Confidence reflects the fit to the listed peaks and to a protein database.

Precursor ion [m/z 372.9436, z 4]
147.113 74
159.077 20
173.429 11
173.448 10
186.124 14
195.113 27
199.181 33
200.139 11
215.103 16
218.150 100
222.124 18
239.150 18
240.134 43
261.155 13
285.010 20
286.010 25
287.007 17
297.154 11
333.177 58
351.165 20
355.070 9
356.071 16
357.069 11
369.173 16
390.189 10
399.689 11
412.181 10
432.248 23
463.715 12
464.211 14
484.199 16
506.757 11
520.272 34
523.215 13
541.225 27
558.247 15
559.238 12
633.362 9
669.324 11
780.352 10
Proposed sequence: QKEDGKEEIVDAK (probable)
Elemental formula: C62H105N17O25 | Monoisotopic mass: 1487.7468 Da | Precursor mass error: -1.0 ppm | Intensity explained: 56% | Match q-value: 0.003 | Neutral mass: 1487.745 Da | Order not fixed by the main ion series: Q1-G5, K6-I9
Fragment matches:
ion	m/z
y1	147.113
y2	218.150
y3	333.177
y4	432.248
b5	558.247
y2-H2O	200.139
b2-H2O	239.150
b2-NH3	240.134
b3-NH3	369.173
b4-NH3	484.199
b5-NH3	541.225
b6-NH3	669.324
b7-NH3 2+	399.689
b8-H2O 2+	463.715
b8-NH3 2+	464.211
internal-GK	186.124
internal-VD	215.103

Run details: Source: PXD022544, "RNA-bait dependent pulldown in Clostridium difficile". The analysed material came from Clostridioides difficile 630. The sample: strain: 630; material: cell lysate; extract: RNA-bait pull-down eluate (streptavidin beads). Enzymatic digestion was performed using trypsin. The peptide ions were fragmented by HCD; the mass spectrometer was Orbitrap Fusion.